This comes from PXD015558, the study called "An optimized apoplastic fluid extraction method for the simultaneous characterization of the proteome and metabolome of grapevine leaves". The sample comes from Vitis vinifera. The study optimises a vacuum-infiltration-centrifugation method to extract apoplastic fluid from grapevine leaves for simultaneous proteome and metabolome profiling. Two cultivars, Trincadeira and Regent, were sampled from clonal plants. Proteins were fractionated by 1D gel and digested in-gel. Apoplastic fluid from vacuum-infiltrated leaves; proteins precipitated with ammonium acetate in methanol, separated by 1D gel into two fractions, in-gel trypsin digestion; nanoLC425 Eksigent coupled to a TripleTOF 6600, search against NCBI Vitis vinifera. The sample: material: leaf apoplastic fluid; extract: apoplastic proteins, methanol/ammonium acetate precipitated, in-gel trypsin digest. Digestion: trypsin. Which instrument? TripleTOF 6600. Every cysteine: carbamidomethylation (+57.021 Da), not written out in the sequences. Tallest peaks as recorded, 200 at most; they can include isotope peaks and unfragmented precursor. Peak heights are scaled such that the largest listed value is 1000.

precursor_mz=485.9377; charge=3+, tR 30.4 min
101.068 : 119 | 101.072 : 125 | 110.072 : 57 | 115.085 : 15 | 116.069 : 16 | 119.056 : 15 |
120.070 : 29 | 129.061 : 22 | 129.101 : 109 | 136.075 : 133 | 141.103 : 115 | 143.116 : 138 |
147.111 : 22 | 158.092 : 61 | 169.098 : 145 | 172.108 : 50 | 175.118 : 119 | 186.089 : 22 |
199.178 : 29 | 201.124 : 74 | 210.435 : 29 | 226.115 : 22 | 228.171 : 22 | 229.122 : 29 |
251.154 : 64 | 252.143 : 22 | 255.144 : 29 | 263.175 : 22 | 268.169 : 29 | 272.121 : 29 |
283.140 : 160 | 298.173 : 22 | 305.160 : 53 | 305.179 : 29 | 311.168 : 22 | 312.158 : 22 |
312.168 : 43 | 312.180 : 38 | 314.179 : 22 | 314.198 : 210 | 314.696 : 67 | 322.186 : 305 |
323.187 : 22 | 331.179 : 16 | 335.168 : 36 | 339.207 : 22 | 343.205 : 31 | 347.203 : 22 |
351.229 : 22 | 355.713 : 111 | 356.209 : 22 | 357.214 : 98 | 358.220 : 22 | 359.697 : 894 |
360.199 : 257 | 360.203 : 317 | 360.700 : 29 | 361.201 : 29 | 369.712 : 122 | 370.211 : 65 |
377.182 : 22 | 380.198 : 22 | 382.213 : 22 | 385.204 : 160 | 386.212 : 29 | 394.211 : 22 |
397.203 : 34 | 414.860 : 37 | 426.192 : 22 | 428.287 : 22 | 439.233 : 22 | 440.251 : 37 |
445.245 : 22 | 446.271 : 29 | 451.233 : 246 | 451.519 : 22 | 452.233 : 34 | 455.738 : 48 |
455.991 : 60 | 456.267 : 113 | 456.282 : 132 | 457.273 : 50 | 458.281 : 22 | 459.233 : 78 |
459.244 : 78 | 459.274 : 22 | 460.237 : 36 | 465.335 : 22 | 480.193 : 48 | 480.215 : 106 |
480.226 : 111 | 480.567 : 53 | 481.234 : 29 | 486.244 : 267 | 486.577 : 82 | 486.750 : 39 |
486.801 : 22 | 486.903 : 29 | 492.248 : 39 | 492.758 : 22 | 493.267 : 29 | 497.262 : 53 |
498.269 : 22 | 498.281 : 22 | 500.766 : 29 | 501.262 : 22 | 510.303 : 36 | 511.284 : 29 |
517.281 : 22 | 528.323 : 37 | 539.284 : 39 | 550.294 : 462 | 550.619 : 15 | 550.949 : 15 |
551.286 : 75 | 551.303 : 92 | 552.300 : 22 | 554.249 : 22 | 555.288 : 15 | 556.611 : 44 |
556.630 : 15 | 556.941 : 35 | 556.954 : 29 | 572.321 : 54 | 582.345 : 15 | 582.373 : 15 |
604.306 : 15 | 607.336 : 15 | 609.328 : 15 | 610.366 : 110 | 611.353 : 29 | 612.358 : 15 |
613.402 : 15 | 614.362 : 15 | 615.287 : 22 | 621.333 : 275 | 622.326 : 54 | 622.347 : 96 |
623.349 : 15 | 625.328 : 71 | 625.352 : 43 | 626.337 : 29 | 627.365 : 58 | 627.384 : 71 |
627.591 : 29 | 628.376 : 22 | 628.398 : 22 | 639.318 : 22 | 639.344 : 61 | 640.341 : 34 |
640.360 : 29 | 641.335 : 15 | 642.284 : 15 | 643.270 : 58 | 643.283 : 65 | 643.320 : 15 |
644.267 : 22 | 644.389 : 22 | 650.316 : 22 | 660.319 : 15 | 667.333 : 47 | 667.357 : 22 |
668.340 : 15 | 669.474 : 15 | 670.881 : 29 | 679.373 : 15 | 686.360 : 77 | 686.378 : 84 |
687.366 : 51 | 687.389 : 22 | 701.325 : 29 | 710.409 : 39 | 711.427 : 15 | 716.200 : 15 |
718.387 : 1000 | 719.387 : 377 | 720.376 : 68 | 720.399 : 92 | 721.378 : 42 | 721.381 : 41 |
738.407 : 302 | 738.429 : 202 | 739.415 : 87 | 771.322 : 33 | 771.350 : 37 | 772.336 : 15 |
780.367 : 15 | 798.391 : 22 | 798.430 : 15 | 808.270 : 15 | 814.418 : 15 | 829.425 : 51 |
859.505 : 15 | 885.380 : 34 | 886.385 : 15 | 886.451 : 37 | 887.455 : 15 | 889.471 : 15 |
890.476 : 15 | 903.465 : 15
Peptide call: VKDLPGQPAVEFR, secure
Modified residues: none
Theoretical neutral mass: 1454.7882 Da
Error: +2.1 ppm
Matched intensity: 53%
Bond coverage: 11 of 12
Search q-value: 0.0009
Measured neutral mass: 1454.791 Da
Identified fragments: 175.12 (y1); 322.19 (y2); 451.23 (y3); 226.12 (y3++); 550.29 (y4); 621.33 (y5); 311.17 (y5++); 718.39 (y6); 359.70 (y6++); 903.47 (y8); 500.77 (y9++); 228.17 (b2); 343.21 (b3); 172.11 (b3++); 456.28 (b4); 610.37 (b6); 738.41 (b7); 369.71 (b7++); 641.34 (b12++); 158.09 (y1-NH3); 305.16 (y2-NH3); 604.31 (y5-NH3); 829.43 (y7-NH3); 886.45 (y8-NH3); 492.25 (y9-NH3++); 268.17 (b5-H2O++); 720.40 (b7-H2O); 889.47 (b9-NH3); 445.25 (b9-NH3++); 428.29 (a4); 710.41 (a7); 141.10 (internal-PA-CO); 169.10 (internal-PA); 186.09 (internal-GQ); 201.12 (internal-DL-CO); 229.12 (internal-DL); 283.14 (internal-PGQ); 357.21 (internal-KDL); 380.20 (internal-PGQP); 397.20 (internal-PAVE); 101.07 (Q immonium); 323.19 (y2 iso1); 358.22 (internal-KDL iso1); 360.20 (y6++ iso1); 360.20 (y6++ iso1); 360.70 (y6++ iso2); 370.21 (b7++ iso1); 452.23 (y3 iso1); 492.76 (y9-NH3++ iso1); 501.26 (y9++ iso1); 622.33 (y5 iso1); 719.39 (y6 iso1); 739.42 (b7 iso1); 887.46 (y8-NH3 iso1); 890.48 (b9-NH3 iso1)